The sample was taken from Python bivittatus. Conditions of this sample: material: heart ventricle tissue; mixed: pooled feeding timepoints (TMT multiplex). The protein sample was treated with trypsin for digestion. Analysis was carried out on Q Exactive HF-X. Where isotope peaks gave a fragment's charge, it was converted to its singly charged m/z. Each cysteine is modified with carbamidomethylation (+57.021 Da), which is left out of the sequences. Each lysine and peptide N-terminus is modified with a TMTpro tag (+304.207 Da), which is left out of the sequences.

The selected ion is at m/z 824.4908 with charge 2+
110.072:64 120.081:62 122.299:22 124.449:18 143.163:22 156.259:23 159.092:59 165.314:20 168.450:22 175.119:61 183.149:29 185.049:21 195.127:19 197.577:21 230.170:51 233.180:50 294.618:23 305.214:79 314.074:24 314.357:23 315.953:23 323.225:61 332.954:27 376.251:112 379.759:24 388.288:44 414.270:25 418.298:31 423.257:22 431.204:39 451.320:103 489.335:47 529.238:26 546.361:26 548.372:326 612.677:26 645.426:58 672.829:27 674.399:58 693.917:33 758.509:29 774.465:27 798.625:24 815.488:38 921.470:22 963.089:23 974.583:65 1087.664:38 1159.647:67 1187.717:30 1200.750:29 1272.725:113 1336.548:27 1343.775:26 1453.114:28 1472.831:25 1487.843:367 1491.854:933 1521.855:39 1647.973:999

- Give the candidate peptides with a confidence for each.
  ALGVLSQ[Deamidated]LIWSR
Certainty: very high
Lower-ranked matches: none in contention

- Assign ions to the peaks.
  m/z 175.119: y1
m/z 674.399: y5
m/z 1159.647: y10
m/z 1272.725: y11
m/z 376.251: b1
m/z 489.335: b2
m/z 546.361: b3
m/z 645.426: b4
m/z 758.509: b5
m/z 974.583: b7
m/z 1087.664: b8
m/z 1200.750: b9
m/z 431.204: y3-NH3
m/z 815.488: p-H2O^2
m/z 1647.973: p
m/z 159.092: imm. W
m/z 305.214: intact tag

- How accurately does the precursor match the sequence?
  The theoretical value, m/z 824.4913, yields a relative error of -0.6 ppm.

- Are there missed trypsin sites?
  None were missed.

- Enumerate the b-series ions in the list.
  b1, b2, b3, b4, b5, b7, b8 and b9.

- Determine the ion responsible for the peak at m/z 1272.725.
  That's y11 at m/z 1272.725, in other words the last 11 residues (LGVLSQLIWSR), charge 1+.